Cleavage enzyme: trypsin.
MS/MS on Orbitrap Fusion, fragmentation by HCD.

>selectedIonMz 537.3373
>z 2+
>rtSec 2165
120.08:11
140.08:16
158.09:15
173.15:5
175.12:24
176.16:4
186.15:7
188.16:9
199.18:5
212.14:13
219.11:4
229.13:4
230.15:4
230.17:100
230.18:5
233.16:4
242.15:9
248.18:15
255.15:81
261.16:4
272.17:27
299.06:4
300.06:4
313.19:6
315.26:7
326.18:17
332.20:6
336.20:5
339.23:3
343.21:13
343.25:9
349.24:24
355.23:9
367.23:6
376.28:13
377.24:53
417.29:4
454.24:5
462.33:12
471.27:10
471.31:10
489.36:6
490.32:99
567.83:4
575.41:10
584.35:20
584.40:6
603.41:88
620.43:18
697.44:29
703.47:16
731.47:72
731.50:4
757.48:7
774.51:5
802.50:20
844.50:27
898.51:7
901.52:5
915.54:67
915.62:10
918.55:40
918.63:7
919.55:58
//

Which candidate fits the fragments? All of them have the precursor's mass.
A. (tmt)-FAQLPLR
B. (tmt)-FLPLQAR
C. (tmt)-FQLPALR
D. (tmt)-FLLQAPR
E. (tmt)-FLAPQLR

Best fit: D
Matched b and y ions stand at 3 for A, 5 for B, 3 for C, 11 for D and 5 for E.

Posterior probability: 0.99
Annotated peaks: 230.17 -> tag ion; 490.32 -> b2; 603.41 -> b3; 255.15 -> y2-NH3; 731.47 -> b4; 377.24 -> b1; 697.44 -> y6; 272.17 -> y2; 349.24 -> a1; 175.12 -> y1; 584.35 -> y5; 802.50 -> b5; 326.18 -> y3-NH3; 703.47 -> a4; 158.09 -> y1-NH3; 343.21 -> y3; 462.33 -> a2; 120.08 -> immonium F; 471.27 -> y4; 575.41 -> a3; 355.23 -> internal LLQ; 242.15 -> internal LQ; 313.19 -> internal LQA; 454.24 -> y4-NH3; 774.51 -> a5